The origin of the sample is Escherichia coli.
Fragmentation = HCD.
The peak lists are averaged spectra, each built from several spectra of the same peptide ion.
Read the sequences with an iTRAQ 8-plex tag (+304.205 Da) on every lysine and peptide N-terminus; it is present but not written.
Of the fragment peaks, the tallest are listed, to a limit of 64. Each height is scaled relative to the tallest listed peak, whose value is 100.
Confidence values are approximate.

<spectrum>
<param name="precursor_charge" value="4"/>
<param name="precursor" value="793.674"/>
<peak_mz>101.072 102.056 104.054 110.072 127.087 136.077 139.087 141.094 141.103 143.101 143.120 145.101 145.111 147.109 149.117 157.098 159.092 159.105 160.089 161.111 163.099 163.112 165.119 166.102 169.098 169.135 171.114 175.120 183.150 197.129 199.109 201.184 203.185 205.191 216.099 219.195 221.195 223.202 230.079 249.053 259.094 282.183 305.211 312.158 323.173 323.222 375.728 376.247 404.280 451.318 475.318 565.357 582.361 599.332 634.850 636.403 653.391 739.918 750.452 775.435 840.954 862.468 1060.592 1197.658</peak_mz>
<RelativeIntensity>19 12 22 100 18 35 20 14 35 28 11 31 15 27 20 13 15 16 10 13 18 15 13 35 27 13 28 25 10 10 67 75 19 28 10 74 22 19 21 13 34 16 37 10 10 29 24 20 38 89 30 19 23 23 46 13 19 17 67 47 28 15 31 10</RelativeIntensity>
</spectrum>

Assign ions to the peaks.
y1 451.318, y2 582.361, y3 653.391, y4 750.452, y4(2+) 375.728, b1 376.247, b2 475.318, b7 1060.592, b8 1197.658, b8(2+) 599.332, b9(2+) 634.850, b11(2+) 739.918, b12(2+) 775.435, b13(2+) 840.954, int GDG 230.079, int APL 282.183, Q immonium 101.072, E immonium 102.056, M immonium 104.054, H immonium 110.072, intact tag 305.211

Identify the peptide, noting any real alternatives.
AVTELNQHAPLAMVGDGINDAPAMK - high